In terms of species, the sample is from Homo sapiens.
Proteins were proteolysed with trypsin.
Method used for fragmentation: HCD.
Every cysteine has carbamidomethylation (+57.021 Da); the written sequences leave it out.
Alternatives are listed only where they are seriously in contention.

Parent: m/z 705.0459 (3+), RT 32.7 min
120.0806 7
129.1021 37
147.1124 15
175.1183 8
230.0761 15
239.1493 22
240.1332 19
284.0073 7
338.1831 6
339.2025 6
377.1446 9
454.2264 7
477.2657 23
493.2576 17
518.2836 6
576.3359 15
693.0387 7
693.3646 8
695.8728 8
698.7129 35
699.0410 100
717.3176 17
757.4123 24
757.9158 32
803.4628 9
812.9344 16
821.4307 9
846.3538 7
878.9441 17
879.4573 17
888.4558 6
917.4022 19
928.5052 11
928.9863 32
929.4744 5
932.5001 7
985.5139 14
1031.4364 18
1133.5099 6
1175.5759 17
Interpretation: QKVDQPLKDQENLVASTAK at M+1, probability 0.90
Theoretical neutral mass: 2111.1222 Da
Explained intensity: 67%
Cleavages seen: 10 of 18
Organism: Homo sapiens
Measured neutral mass: 2112.116 Da (M+1 peak)
Assignments: 699.04 precursor-NH3+++, 129.10 y1-H2O, 698.71 precursor-H2O+++, 757.92 y14++ isotope, 757.41 y14++, 477.27 y5, 239.15 b2-H2O, 240.13 b2-NH3, 878.94 y16++, 1175.58 y11, 812.93 y15-NH3++, 147.11 y1, 576.34 y6, 928.51 y17++, 821.43 y15++, 803.46 y8, 454.23 b4-NH3, 932.50 y9, 120.08 b2-H2O++, 518.28 b9-NH3++, 888.46 b16-H2O++, 339.20 b3-NH3